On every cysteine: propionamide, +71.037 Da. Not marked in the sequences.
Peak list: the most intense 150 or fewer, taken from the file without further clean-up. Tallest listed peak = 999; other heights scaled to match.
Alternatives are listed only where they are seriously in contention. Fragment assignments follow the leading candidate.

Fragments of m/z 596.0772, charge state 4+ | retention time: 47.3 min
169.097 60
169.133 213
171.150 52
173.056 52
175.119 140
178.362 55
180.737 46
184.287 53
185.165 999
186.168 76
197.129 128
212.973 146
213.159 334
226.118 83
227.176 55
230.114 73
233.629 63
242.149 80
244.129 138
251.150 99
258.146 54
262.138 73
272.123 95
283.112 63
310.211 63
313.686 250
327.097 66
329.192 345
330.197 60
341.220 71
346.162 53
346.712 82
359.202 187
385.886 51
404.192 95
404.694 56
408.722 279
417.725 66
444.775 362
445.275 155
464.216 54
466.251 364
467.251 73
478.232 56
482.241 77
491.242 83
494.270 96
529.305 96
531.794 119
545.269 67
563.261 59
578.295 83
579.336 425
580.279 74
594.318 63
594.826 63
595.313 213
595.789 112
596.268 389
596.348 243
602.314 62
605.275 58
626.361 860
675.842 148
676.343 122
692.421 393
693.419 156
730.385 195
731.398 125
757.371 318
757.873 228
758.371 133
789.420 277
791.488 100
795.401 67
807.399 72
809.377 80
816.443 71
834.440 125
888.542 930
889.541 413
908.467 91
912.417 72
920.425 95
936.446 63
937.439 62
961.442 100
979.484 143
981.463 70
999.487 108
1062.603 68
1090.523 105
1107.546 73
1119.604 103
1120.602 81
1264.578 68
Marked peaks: 175.119: y1, 329.192: y3, 466.251: y4, 233.629: y4++, 579.336: y5, 692.421: y6, 346.712: y6++, 791.488: y7, 888.542: y8, 444.775: y8++, 1062.603: y9, 531.794: y9++, 1119.604: y10, 731.398: y13++, 213.159: b2, 341.220: b3, 185.165: a2, 169.133: int(PV-CO), 197.129: int(PV), 226.118: int(ATA-H2O), 227.176: int(II), 230.114: int(QT), 242.149: int(LQ), 244.129: int(ATA), 310.211: int(PVI), 186.168: a2 iso1, 330.197: y3 iso1, 445.275: y8++ iso1, 467.251: y4 iso1, 693.419: y6 iso1, 889.541: y8 iso1, 1120.602: y10 iso1
Plausible peptides:
- VLQATAHAQTQLGCPVIIHPGR 0.99
Elemental formula: C104H173N33O29S; Calculated mass: 2380.2798 Da; Precursor mass error: -0.0 ppm; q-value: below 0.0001
Further peaks fit a co-eluting peptide: HIVLSGGSTM(ox)YPGLPSR, 3+, precursor 596.64. Ions: 251.150: b2, 359.202: y3, 529.305: y5, 626.361: y6, 789.420: y7, 999.487: b10

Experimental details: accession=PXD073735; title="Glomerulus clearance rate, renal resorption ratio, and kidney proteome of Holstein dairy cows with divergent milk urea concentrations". The sample is from Bos taurus. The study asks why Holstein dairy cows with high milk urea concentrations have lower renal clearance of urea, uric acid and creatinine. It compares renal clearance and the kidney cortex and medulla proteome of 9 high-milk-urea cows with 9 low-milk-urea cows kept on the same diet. Sample details: strain: German Holstein; material: kidney cortex and medulla; medium: total mixed ration, 15% crude protein. Enzyme: trypsin. Measured on Q Exactive HF.